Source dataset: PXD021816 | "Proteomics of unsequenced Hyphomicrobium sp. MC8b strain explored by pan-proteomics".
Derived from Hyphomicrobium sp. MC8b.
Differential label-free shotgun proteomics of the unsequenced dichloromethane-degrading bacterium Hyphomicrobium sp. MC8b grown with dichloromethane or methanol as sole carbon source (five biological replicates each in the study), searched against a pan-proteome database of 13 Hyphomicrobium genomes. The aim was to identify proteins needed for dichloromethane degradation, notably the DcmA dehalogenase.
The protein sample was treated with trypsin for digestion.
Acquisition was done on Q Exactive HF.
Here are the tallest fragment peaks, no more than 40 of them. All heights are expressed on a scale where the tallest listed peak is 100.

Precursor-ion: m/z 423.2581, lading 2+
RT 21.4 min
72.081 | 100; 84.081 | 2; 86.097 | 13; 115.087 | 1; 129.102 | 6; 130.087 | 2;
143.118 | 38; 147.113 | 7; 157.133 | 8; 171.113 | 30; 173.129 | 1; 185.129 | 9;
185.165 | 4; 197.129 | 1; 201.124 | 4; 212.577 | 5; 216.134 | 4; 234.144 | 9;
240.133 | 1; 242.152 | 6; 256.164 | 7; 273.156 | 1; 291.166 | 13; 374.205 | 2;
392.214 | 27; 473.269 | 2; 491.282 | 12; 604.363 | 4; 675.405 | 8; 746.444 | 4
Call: VAALVTGSK
Certainty: 0.99
Could also be: nothing close
Modified residues: none | Molecular formula: C37H68N10O12 | Error: -0.2 ppm | Explained intensity: 96% | Bonds covered: 8 of 8 | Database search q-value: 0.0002 | Measured neutral mass: 844.502 Da
Peak annotations:
72.081 → imm V
84.081 → imm K-NH3
86.097 → imm L/I
129.102 → y1-H2O
130.087 → y1-NH3
143.118 → a2
147.113 → y1
157.133 → internal-AL-CO
171.113 → b2
173.129 → internal-VT-CO
185.129 → internal-AL
201.124 → internal-VT
216.134 → y2-H2O
234.144 → y2
242.152 → b3
256.164 → internal-AAL
273.156 → y3-H2O
291.166 → y3
374.205 → y4-H2O
392.214 → y4
473.269 → y5-H2O
491.282 → y5
604.363 → y6
675.405 → y7
746.444 → y8